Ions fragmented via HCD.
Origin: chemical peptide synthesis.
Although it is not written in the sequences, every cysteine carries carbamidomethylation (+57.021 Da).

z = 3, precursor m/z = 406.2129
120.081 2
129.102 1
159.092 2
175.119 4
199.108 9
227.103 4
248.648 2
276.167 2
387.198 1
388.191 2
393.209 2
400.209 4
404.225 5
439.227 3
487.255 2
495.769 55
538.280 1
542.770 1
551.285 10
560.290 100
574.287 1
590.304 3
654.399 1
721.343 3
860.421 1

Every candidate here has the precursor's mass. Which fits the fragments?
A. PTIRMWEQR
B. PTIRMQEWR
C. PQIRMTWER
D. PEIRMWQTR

Answer: D

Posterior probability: 0.99
Peak annotations: 159.092 immonium W | 175.119 y1 | 199.108 a2 | 227.103 b2 | 248.648 b4²⁺ | 276.167 y2 | 387.198 y3-NH3 | 400.209 p-H2O³⁺ | 404.225 y3 | 439.227 y6²⁺ | 487.255 y7-NH3²⁺ | 495.769 y7²⁺ | 551.285 y8-H2O²⁺ | 560.290 y8²⁺ | 590.304 y4 | 721.343 y5 | 860.421 y6-NH3